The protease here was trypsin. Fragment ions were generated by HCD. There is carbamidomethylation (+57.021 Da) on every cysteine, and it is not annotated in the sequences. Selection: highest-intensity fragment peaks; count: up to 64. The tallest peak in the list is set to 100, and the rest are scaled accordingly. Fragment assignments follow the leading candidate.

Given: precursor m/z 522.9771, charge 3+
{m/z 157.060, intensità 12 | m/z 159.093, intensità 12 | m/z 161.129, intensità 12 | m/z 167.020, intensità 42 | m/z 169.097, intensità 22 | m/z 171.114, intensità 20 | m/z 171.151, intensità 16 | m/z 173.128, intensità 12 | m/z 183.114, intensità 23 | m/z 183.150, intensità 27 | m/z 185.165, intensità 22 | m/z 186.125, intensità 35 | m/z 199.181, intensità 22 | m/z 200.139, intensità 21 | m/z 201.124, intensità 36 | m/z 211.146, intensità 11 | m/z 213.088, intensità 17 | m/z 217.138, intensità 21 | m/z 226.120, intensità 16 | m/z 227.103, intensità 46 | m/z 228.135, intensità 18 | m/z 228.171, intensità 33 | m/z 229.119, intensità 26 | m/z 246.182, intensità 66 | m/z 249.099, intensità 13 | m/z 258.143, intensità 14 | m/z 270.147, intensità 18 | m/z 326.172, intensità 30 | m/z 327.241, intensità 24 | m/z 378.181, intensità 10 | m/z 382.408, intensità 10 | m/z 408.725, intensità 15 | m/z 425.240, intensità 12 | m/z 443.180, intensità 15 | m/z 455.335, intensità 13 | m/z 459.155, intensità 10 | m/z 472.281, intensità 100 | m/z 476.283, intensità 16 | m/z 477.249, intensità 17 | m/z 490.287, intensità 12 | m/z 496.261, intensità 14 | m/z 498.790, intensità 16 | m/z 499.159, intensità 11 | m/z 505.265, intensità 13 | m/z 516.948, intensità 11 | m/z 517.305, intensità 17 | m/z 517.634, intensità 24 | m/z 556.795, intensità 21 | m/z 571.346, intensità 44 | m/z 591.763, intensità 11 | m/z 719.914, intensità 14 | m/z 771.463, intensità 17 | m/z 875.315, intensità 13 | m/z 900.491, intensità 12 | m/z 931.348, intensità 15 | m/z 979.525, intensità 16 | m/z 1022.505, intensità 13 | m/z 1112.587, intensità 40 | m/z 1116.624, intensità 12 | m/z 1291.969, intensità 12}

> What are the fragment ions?
b2-NH3+ at 211.146, b2+ at 228.171, y2+ at 246.182, internal-VPE at 326.172, b3+ at 327.241, internal-VVPE at 425.240, internal-PDET at 443.180, b4+ at 455.335, y4+ at 472.281, b9++ at 498.790, precursor-NH3+++ at 517.305, precursor-NH3+++ 13C at 517.634, y10++ at 556.795, y5+ at 571.346, y13++ at 719.914, y7+ at 771.463, y10+ at 1112.587

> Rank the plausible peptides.
KVVKPDETVVPEVK (confident, 99%)

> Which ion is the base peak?
That peak, m/z 472.281, is y4+: the last 4 residues (PEVK), charge 1+.

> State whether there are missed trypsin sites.
Cleavage did not occur after K1; the total is 1.